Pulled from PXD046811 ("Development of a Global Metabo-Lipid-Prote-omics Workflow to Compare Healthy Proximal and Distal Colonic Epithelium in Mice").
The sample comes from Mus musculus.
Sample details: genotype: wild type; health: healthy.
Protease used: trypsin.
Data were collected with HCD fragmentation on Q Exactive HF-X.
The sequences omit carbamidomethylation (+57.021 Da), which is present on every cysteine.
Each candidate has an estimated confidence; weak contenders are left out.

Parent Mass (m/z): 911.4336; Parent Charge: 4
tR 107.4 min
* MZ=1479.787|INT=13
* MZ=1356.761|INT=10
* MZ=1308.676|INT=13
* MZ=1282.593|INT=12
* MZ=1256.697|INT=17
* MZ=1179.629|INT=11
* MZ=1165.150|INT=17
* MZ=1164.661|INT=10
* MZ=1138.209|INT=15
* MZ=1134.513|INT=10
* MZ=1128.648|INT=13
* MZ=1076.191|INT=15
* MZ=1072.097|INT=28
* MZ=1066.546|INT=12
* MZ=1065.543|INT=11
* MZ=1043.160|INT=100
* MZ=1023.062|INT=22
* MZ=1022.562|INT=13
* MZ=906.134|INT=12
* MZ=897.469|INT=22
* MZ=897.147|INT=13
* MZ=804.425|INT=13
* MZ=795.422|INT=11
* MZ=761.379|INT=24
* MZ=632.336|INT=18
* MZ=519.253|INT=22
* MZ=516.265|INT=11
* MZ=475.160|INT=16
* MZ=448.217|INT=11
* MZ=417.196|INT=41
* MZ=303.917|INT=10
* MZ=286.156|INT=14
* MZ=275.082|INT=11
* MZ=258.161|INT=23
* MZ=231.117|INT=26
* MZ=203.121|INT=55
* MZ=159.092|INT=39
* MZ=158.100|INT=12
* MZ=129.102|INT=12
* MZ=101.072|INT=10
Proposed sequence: MVWVPSELHGFEAAALRDEGEEEAEVELAESGR
Certainty: fairly confident, 90%
PTMs: none
Precursor error: +3.0 ppm
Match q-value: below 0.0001
From protein: Myosin-14 (Myh14, Q6URW6)
Position in protein: 51-83
Identified fragments: 159.092 is Imm-W | 203.121 is a2 | 231.117 is b2 | 258.161 is int. VW-CO | 286.156 is int. VW | 417.196 is b3 | 448.217 is y4 | 516.265 is b4 | 519.253 is y5 | 632.336 is y6 | 761.379 is y7 | 1043.160 is y29^3 | 1076.191 is y30^3 | 1138.209 is y31^3 | 1282.593 is y24^2